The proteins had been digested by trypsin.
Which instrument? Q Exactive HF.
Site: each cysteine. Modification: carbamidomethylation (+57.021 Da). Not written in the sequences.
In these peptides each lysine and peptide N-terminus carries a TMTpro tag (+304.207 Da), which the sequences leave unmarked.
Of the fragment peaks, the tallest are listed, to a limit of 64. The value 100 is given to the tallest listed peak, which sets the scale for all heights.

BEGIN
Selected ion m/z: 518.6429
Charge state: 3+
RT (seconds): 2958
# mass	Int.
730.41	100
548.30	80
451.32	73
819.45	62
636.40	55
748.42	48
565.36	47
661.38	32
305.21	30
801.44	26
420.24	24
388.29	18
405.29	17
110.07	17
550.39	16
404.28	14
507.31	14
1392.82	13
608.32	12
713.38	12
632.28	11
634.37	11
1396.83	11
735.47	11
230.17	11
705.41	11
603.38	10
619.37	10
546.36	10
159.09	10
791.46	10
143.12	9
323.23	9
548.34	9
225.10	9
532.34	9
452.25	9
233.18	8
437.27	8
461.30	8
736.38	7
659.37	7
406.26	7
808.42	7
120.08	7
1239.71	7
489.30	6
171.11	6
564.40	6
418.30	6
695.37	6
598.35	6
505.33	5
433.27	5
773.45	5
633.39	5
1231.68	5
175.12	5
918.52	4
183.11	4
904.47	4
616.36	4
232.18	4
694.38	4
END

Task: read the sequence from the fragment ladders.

The precursor has m/z 518.6429 and charge 3+, which gives a neutral mass of 1552.907 Da.

y ladder (C-terminus first), start = water + proton (19.018):
y1 451.32: +432.30 = K(+304.21)
y2 565.36: +114.04 = N
y3 636.40: +71.04 = A
y4 735.47: +99.07 = V
Difference between MH+ and the last y ion: 818.44 = a gap that this step does not resolve

b ions read from the N-terminal end; the starting point is a proton (1.007):
b1 420.24: +419.23 = D with the terminal +304.21
b2 548.30: +128.06 = Q
b3 661.38: +113.08 = L/I
b4 748.42: +87.04 = S
b5 819.45: +71.03 = A
b6 918.52: +99.07 = V
Delta mass, final b ion to full peptide (MH+ minus water): 617.38 = a gap that this step does not resolve

The assignment is DQLSAVANK, and calculation gives its mass as 1552.907 Da. The steps do not tell L from I, so the letters chosen there are not shown by the ladders.

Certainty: 0.99
Peaks accounted for:
451.32,y1+
565.36,y2+
636.40,y3+
735.47,y4+
420.24,b1+
548.30,b2+
661.38,b3+
748.42,b4+
819.45,b5+
918.52,b6+
548.34,y2-NH3+
619.37,y3-NH3+
730.41,b4-H2O+
801.44,b5-H2O+
633.39,a3+
791.46,a5+
143.12,int(AV-CO)
171.11,int(AV)
305.21,tag ion